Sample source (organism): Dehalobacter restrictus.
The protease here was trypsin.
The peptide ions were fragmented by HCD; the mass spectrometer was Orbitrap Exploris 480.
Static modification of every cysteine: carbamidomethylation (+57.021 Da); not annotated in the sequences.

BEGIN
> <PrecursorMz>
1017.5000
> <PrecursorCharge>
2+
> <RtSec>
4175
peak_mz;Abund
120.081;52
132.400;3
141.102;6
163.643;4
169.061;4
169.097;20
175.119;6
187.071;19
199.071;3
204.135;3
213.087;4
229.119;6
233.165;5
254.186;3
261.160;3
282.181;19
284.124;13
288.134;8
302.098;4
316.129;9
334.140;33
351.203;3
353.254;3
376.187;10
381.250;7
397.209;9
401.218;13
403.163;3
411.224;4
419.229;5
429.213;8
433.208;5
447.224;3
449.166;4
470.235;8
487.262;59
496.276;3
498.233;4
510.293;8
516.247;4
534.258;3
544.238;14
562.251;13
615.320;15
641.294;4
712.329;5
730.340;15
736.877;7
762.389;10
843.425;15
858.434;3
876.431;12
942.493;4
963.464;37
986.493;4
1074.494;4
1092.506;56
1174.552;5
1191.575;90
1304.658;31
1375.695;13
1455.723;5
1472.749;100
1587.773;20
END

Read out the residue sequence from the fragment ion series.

Precursor record: m/z 1017.5000 | charge 2+ | neutral mass 2032.985 Da.

Stepping through the y ions from the C-terminus, beginning from water plus a proton (19.018):
y1 175.119: +156.101 = R
y 487.262: +312.143 = a stretch that the mass alone does not identify
y 615.320: +128.058 = Q
y 762.389: +147.069 = F
y 876.431: +114.042 = N
y 963.464: +87.033 = S
y 1092.506: +129.042 = E
y 1191.575: +99.069 = V
y 1304.658: +113.083 = L/I
y 1375.695: +71.037 = A
y 1472.749: +97.054 = P
y 1587.773: +115.024 = D
Interval from the last y ion to the full peptide (MH+): 446.22 = a stretch that the mass alone does not identify

b ions: N-terminus first, starting mass one proton (1.007):
b 187.071: +186.064 = a gap (could be W, or A + D, or E + G, in either order)
b 334.140: +147.069 = F
b 447.224: +113.084 = L/I
b 562.251: +115.027 = D
b 730.340: +168.089 = a gap (could be A + P, in either order)
b 843.425: +113.085 = L/I
b 942.493: +99.068 = V

Combined: [186.064 Da]FLDPALVESNFQ[312.143 Da]R. These steps give only the mass of each gap. L is written for L/I.

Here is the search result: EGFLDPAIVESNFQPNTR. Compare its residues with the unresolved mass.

Gap 186.064 -> EG (186.064)
Gap 312.143 -> PNT (312.143)
Its calculated mass is 2032.985 Da, and the precursor gives 2032.985.

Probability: 99%
Fragment assignments:
| m/z | ion |
|---|---|
| 120.081 | imm. F |
| 141.102 | int. PA-CO |
| 169.061 | b2-H2O |
| 169.097 | int. PA |
| 175.119 | y1 |
| 187.071 | b2 |
| 213.087 | int. DP |
| 229.119 | int. LD |
| 233.165 | int. FL-CO |
| 261.160 | int. FL |
| 282.181 | int. PAI |
| 284.124 | int. DPA |
| 316.129 | b3-H2O |
| 334.140 | b3 |
| 376.187 | int. FLD |
| 381.250 | int. PAIV |
| 397.209 | int. LDPA |
| 419.229 | a4 |
| 429.213 | b4-H2O |
| 433.208 | int. GFLD |
| 447.224 | b4 |
| 470.235 | y4-NH3 |
| 487.262 | y4 |
| 510.293 | int. PAIVE |
| 534.258 | a5 |
| 544.238 | b5-H2O |
| 562.251 | b5 |
| 615.320 | y5 |
| 641.294 | b6-H2O |
| 712.329 | b7-H2O |
| 730.340 | b7 |
| 736.877 | y13 2+ |
| 762.389 | y6 |
| 843.425 | b8 |
| 876.431 | y7 |
| 942.493 | b9 |
| 963.464 | y8 |
| 1074.494 | y9-H2O |
| 1092.506 | y9 |
| 1174.552 | y10-NH3 |
| 1191.575 | y10 |
| 1304.658 | y11 |
| 1375.695 | y12 |
| 1455.723 | y13-NH3 |
| 1472.749 | y13 |
| 1587.773 | y14 |